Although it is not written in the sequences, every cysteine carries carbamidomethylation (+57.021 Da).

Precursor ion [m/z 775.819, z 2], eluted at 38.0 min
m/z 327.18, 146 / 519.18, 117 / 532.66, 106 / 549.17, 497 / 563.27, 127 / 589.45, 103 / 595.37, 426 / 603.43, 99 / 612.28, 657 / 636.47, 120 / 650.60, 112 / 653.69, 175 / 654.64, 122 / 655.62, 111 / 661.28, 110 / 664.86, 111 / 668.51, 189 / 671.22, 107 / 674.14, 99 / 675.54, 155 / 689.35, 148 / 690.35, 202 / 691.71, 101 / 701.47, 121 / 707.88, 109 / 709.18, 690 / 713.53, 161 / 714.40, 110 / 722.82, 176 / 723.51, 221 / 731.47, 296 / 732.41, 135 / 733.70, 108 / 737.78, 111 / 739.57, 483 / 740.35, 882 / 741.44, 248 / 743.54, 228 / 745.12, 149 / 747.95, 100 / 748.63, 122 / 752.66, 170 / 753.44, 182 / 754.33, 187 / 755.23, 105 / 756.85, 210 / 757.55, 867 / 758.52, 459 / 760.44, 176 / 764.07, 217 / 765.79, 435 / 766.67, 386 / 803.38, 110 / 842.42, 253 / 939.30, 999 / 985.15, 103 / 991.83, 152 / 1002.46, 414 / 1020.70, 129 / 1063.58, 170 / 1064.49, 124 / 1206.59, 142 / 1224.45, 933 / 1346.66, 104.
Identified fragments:
- 549.17: y5
- 709.18: y6
- 939.30: y8
- 1224.45: y11
- 327.18: b3
- 612.28: b6
- 842.42: b8
- 1002.46: b9
- 1346.66: b12
- 595.37: b6-17
Possible sequences:
1. LNVPGMTECPSCGE | 90%
Modified residues: only the fixed ones | Elemental formula: C61H99N17O24S3 | Monoisotopic mass: 1549.6211 Da | Share of listed intensity explained: 33% | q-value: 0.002 | Protein match: Large ribosomal subunit protein bL32 (rpmF, O34687) | Residues: 22-35 | Species: Bacillus subtilis | Precursor neutral mass: 1549.623 Da | Cleavage: one end was not made by the enzyme

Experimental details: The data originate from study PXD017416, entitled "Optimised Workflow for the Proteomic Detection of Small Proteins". Origin (species): Bacillus subtilis subsp. subtilis str. 168. Sample details: strain: 168 trp+; material: cells (intracellular proteins); extract: Lys-C digest; method: LTQ Orbitrap Elite, CID. Fragmentation mode: CID. Low-resolution MS/MS; allow 0.5 m/z on fragment masses.